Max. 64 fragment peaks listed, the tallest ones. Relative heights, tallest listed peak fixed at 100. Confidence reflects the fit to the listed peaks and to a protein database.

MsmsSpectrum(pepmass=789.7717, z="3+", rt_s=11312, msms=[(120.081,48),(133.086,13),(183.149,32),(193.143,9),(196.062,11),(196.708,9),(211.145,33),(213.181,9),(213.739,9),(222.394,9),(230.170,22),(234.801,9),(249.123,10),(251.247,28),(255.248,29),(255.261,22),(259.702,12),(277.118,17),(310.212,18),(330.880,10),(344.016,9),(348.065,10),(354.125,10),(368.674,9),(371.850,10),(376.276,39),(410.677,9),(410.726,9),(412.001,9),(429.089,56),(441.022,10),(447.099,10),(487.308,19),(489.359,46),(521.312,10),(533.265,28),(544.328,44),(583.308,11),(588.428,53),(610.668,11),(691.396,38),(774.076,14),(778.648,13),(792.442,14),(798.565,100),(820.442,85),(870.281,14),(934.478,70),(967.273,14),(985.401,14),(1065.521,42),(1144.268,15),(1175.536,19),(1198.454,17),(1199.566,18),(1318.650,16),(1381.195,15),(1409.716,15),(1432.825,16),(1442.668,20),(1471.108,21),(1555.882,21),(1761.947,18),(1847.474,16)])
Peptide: [TMT6plex]-ASVGFENMFEEVPIVIK[TMT6plex] (0.99)
Elemental formula: C104[13C]8H177N21[15N]2O30S
Calculated monoisotopic mass: 2366.2962 Da
Explained intensity: 52%
Bonds covered: 10 of 16
Observed mass: 2366.293 Da
Annotation: 120.081 = imm F, 183.149 = int. PI-CO, 211.145 = int. PI, 230.170 = cleaved tag, 249.123 = int. FE-CO, 277.118 = int. FE, 310.212 = int. VPI, 376.276 = y1+, 487.308 = b3+, 489.359 = y2+, 544.328 = b4+, 588.428 = y3+, 691.396 = b5+, 792.442 = a6+, 798.565 = y5+, 820.442 = b6+, 934.478 = b7+, 1065.521 = b8+

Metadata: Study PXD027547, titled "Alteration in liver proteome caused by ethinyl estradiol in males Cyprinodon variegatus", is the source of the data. Species of origin: Cyprinodon variegatus. Recorded for this sample: run type: fraction series; material: liver; sex: male; TMT mix: 5 ethinyl estradiol 100 ng/L pools and 5 solvent control (DMSO) pools; time: 7 days exposure. Digestion enzyme: trypsin. Instrument used: LTQ Orbitrap Elite.